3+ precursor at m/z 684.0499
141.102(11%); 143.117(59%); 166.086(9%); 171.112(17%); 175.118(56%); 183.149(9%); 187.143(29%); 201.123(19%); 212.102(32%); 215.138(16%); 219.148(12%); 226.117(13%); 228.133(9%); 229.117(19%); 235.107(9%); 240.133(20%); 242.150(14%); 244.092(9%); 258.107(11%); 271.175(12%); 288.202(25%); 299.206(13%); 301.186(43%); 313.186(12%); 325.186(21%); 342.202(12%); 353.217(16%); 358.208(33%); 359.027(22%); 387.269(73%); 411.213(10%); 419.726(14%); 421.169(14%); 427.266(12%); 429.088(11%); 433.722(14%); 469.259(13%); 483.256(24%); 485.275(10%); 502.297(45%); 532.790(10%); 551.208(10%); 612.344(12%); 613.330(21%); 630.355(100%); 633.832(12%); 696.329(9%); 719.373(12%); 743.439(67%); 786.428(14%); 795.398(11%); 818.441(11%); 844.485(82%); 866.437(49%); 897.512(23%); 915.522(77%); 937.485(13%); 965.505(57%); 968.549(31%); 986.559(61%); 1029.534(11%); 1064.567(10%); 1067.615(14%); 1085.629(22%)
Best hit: [+57.0215]-LKQEYFVVAATLQDVIR [fairly confident]
Modifications: carbamidomethylation on the N-terminus
Elemental formula: C94H152N24O27
Share of listed intensity explained: 71%
Backbone bonds with an ion: 15 of 16
Measured neutral mass: 2049.128 Da
Fragment matches: b2-H2O++ at 141.102 | a1+ at 143.117 | b1+ at 171.112 | y1+ at 175.118 | int(TL-CO) at 187.143 | int(TL) at 215.138 | int(LQ) at 242.150 | int(QD) at 244.092 | int(QE) at 258.107 | y2-NH3+ at 271.175 | y2+ at 288.202 | b2+ at 299.206 | y3+ at 387.269 | int(QEY) at 421.169 | b3+ at 427.266 | b6++ at 433.722 | b7++ at 483.256 | y4-NH3+ at 485.275 | y4+ at 502.297 | b8++ at 532.790 | y5-H2O+ at 612.344 | y5-NH3+ at 613.330 | y5+ at 630.355 | b5+ at 719.373 | y6+ at 743.439 | y7+ at 844.485 | b6+ at 866.437 | y8-H2O+ at 897.512 | y8+ at 915.522 | b7+ at 965.505 | y9-H2O+ at 968.549 | y9+ at 986.559 | b8+ at 1064.567 | y10-H2O+ at 1067.615 | y10+ at 1085.629

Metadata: Sample conditions: genotype: wild type. Proteolytic enzyme: trypsin. Fragmentation was carried out by HCD.